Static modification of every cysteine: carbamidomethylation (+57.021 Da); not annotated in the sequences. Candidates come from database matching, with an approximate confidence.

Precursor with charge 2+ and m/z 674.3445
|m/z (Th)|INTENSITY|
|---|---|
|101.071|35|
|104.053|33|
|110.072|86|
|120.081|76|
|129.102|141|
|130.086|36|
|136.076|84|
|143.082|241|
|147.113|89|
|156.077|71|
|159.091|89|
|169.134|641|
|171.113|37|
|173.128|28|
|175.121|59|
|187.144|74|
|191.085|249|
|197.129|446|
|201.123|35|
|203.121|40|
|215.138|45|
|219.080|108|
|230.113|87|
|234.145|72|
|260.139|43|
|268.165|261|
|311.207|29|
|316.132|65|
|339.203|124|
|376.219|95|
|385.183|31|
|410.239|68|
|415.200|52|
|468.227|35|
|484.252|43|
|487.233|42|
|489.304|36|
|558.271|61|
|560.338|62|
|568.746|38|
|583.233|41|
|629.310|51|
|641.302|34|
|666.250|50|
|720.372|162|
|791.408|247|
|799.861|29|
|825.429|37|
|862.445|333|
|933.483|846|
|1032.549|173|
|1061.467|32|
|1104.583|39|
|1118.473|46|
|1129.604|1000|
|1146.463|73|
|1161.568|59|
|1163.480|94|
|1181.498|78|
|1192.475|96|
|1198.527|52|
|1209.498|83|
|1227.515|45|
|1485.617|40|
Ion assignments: 147.113 y1, 234.145 y2, 376.219 y4, 489.304 y5, 560.338 y6, 720.372 y7, 791.408 y8, 862.445 y9, 933.483 y10, 1032.549 y11, 1129.604 y12, 219.080 b2, 316.132 b3, 415.200 b4, 129.102 y1-H2O, 130.086 y1-NH3, 468.227 b5-H2O, 191.085 a2, 143.082 int(AA), 169.134 int(PV-CO), 171.113 int(VA), 197.129 int(PV), 230.113 int(AAS), 268.165 int(PVA), 339.203 int(PVAA), 410.239 int(PVAAA), 104.053 Imm-M
Rank 1: SMPVAAACALAASK
Probability: 99%
Next best: none
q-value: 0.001; Measured neutral mass: 1346.674 Da; Residues whose order the peaks leave open: S1-M2

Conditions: The sample originates from Arabidopsis thaliana. The sample: strain: Col-0; material: root; treatment: biotin 150 µM, 1 h; extract: streptavidin pull-down of biotinylated proteins. The protease here was trypsin. Measured on Q Exactive HF. Fragments with a clear isotope pattern were recalculated as singly charged ions.